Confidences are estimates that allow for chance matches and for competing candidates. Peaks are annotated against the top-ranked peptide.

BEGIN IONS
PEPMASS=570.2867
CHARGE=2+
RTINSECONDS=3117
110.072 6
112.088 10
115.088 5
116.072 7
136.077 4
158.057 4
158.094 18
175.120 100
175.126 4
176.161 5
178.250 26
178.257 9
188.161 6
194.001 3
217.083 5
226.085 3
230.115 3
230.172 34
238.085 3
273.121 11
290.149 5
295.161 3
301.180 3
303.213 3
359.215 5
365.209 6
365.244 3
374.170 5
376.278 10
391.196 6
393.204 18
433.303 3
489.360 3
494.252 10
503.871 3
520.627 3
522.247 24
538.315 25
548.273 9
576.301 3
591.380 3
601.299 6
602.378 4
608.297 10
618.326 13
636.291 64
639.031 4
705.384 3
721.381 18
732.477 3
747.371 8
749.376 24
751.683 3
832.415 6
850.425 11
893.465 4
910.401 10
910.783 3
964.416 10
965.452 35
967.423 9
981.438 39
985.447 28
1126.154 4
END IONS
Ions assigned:
  112.088 Imm-R-NH3
  158.094 y1-NH3
  175.120 y1
  217.083 internal TD
  230.172 tag ion
  273.121 y2-NH3
  290.149 y2
  365.209 a1
  374.170 y3-NH3
  391.196 y3
  393.204 b1
  494.252 a2
  522.247 b2
  601.299 y5-NH3
  608.297 a3
  618.326 y5
  636.291 b3
  721.381 a4
  747.371 y6
  749.376 b4
  832.415 b5-H2O
  850.425 b5
  965.452 b6
Best candidate: [TMT6plex]-M[Dioxidation]ENLTDR
Probability: 90%
Mods: a TMT 6/10/11-plex tag on the N-terminus and dioxidation on M1
Elemental formula: C42[13C]4H79N12[15N]O18S
Calculated mass: 1138.5491 Da
Bond coverage: 6 of 6
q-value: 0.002
From protein: DUF1573 domain-containing protein (Dhaf_0391, B8G1T5)
Protein positions: 1-7
Observed mass: 1138.559 Da
Residues whose order the peaks leave open: none

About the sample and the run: The sample was taken from Desulfitobacterium hafniense DCB-2. Experimental condition: strain: DCB-2; material: cells; extract: OFF-Gel peptide fraction; fraction: 01. Digestion: trypsin. The spectra come from Orbitrap Fusion Lumos, and fragmentation was by HCD.